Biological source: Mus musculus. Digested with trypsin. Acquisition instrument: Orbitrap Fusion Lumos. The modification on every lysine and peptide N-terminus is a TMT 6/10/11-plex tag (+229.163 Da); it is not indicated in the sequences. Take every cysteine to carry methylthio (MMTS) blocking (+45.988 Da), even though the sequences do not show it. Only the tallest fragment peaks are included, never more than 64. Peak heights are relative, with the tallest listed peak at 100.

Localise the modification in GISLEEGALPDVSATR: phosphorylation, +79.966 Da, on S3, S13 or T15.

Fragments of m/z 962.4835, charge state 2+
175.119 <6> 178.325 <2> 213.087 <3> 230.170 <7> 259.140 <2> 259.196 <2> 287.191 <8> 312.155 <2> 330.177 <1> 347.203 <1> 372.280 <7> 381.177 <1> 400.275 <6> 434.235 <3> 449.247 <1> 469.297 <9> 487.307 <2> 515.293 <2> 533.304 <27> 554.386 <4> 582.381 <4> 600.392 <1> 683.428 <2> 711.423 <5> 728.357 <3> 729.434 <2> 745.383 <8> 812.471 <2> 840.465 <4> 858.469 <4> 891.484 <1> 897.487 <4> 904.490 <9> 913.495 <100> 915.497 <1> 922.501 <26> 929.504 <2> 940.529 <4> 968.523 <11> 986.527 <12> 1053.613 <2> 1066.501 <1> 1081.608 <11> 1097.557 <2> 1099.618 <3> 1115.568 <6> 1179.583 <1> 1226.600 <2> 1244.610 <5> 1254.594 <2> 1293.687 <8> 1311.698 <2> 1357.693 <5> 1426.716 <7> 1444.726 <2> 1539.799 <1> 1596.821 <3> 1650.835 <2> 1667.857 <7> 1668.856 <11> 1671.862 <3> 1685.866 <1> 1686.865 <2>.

The site of modification is S3; the peptide is GIS(+79.97)LEEGALPDVSATR. Evidence: y5 at 533.304, y7 at 745.383 and y11 at 1115.568. Fits S3. Does not fit S13. Putting the modification on S3 matches y5 at 533.304, y7 at 745.383 and y11 at 1115.568; putting it on T15 does not.

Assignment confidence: very high
Peak labels: 175.119 = y1, 213.087 = internal PD, 230.170 = tag ion, 259.140 = y2-NH3, 259.196 = a1, 287.191 = b1, 312.155 = internal PDV, 330.177 = y3-NH3, 347.203 = y3, 372.280 = a2, 400.275 = b2, 434.235 = y4, 469.297 = b3-H3PO4, 515.293 = y5-H2O, 533.304 = y5, 582.381 = b4-H3PO4, 711.423 = b5-H3PO4, 728.357 = y7-NH3, 745.383 = y7, 840.465 = b6-H3PO4, 858.469 = y8, 897.487 = b7-H3PO4, 913.495 = parent-H3PO4²⁺, 929.504 = y9, 968.523 = b8-H3PO4, 986.527 = y10, 1066.501 = b8, 1081.608 = b9-H3PO4, 1097.557 = y11-H2O, 1115.568 = y11, 1179.583 = b9, 1226.600 = y12-H2O, 1244.610 = y12, 1293.687 = b11-H3PO4, 1357.693 = y13, 1426.716 = y14-H3PO4, 1539.799 = y15-H3PO4